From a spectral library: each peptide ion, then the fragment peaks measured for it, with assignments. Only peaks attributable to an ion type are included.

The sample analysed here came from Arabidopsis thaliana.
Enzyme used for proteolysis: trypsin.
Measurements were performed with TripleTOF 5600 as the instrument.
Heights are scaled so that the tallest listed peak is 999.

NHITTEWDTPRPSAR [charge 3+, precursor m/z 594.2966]
110.072/227 (imm. H)
112.086/38 (imm. R-NH3)
159.093/80 (imm. W)
175.119/114 (y(1))
185.093/86 (internal PS)
203.101/38 (internal TT)
223.155/56 (internal HI-CO)
224.113/104 (a(2))
231.098/26 (internal TE)
235.083/709 (b(2)-NH3)
236.089/28 (b(2)-NH3 M+1)
251.150/41 (internal HI)
252.109/801 (b(2))
302.112/41 (internal WD)
316.165/32 (y(3)-NH3)
333.193/30 (y(3))
342.200/52 (y(6)++)
347.183/58 (b(3)-H2O)
348.167/85 (b(3)-NH3)
365.193/261 (b(3))
384.212/26 (y(7)-NH3++)
392.725/373 (y(7)++)
412.233/36 (y(4)-H2O)
413.216/99 (y(4)-NH3)
430.242/372 (y(4))
466.244/32 (b(4))
509.287/33 (internal PRPSA)
543.280/154 (y(9)++)
556.286/88 (y(14)+++)
569.316/46 (y(5)-NH3)
588.294/28 (p-H2O+++)
588.624/249 (p-NH3+++)
607.797/52 (y(10)++)
658.327/146 (y(11)++)
666.367/282 (y(6)-NH3)
683.395/40 (y(6))
696.337/24 (b(6))
699.850/46 (y(12)-H2O++)
708.849/999 (y(12)++)
765.389/922 (y(13)++)
767.420/192 (y(7)-NH3)
784.444/49 (y(7))
882.439/163 (y(8)-NH3)
899.456/28 (y(8))
980.401/24 (b(8)-NH3)
997.441/69 (b(8))
1068.529/105 (y(9)-NH3)
1197.567/44 (y(10)-NH3)
1298.602/32 (y(11)-NH3)
1511.758/33 (y(13)-H2O)
Match confidence: 99%

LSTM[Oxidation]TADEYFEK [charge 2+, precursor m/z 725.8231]
173.127/84 (a(2))
249.091/120 (internal TM[Oxidation])
258.143/105 (y(2)-H2O)
417.164/81 (internal TADE)
423.225/204 (y(3))
449.210/105 (b(4))
575.251/63 (y(9)++)
586.291/162 (y(4))
625.764/260 (y(10)++)
715.326/211 (y(5))
716.819/183 (p-H2O++)
830.355/325 (y(6))
901.399/401 (y(7))
984.442/134 (y(8)-H2O)
1002.442/999 (y(8))
1149.470/324 (y(9))
1157.462/63 (b(10)-H2O)
1186.521/42 (y(10)-CH4SO)
1250.532/205 (y(10))
1304.522/42 (b(11))
1337.578/120 (y(11))
Match confidence: 99%

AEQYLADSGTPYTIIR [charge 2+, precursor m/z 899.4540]
175.122/34 (y(1))
201.089/47 (b(2))
277.154/27 (internal YL)
288.208/47 (y(2))
329.148/188 (b(3))
401.288/75 (y(3))
476.251/27 (internal QYLA)
492.205/195 (b(4))
502.341/47 (y(4))
587.289/27 (b(5)-H2O)
605.289/242 (b(5))
676.326/148 (b(6))
762.451/644 (y(6))
790.411/47 (y(14)-H2O++)
791.355/134 (b(7))
799.417/47 (y(14)++)
861.364/40 (b(8)-NH3)
863.500/235 (y(7))
878.389/107 (b(8))
890.446/272 (p-H2O++)
917.391/34 (b(9)-H2O)
920.519/302 (y(8))
935.405/40 (b(9))
989.531/20 (y(9)-H2O)
1007.551/408 (y(9))
1018.441/61 (b(10)-H2O)
1036.461/311 (b(10))
1104.574/40 (y(10)-H2O)
1122.576/666 (y(10))
1175.614/94 (y(11)-H2O)
1193.616/999 (y(11))
1288.688/20 (y(12)-H2O)
1296.559/20 (b(12))
1306.696/474 (y(12))
1397.631/27 (b(13))
1469.755/235 (y(13))
1492.681/20 (b(14)-H2O)
1510.679/44 (b(14))
1623.794/76 (b(15))
Match confidence: 99%

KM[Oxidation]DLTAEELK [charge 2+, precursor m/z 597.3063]
102.055/286 (imm. E)
129.102/928 (y(1)-H2O)
147.111/714 (y(1))
260.194/503 (y(2))
302.132/360 (internal TAE)
391.162/286 (b(3))
588.803/166 (p-NH3++)
589.312/718 (y(5))
690.376/571 (y(6))
803.443/358 (y(7))
805.376/500 (b(7))
918.479/647 (y(8))
934.425/286 (b(8))
1001.513/928 (y(9)-CH4SO)
1065.524/999 (y(9))
Match confidence: 99%